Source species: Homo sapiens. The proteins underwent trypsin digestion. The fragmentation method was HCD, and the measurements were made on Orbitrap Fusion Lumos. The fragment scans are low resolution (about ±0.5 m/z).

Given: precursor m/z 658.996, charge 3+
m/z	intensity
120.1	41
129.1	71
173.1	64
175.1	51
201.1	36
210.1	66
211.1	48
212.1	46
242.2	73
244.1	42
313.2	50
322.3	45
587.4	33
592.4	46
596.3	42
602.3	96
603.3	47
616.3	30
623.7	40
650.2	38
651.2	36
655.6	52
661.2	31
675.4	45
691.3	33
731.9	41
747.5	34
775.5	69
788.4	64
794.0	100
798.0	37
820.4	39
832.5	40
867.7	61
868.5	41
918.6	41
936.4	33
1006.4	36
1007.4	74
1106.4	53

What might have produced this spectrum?
- IQALSLCSDQQSHLEFR 0.99

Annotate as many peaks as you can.
| m/z | ion |
|---|---|
| 175.1 | y1 +R |
| 322.3 | y2 +F |
| 788.4 | y6 |
| 623.7 | y10 2+ |
| 675.4 | y11 2+ +C |
| 731.9 | y12 2+ +L |
| 775.5 | y13 2+ +S |
| 867.7 | y15 2+ +AL |
| 242.2 | b2 +IQ |
| 313.2 | b3 +A |
| 120.1 | immonium F |

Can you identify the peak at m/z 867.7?
For m/z 867.7, the assignment is y15 2+: the last 15 residues (ALSLCSDQQSHLEFR), charge 2+.

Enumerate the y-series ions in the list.
y1, y2, y6, y10, y11, y12, y13 and y15.

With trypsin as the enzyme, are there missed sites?
No, none.

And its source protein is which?
Vitamin K-dependent protein S (PROS1, P07225), residues 562 to 578.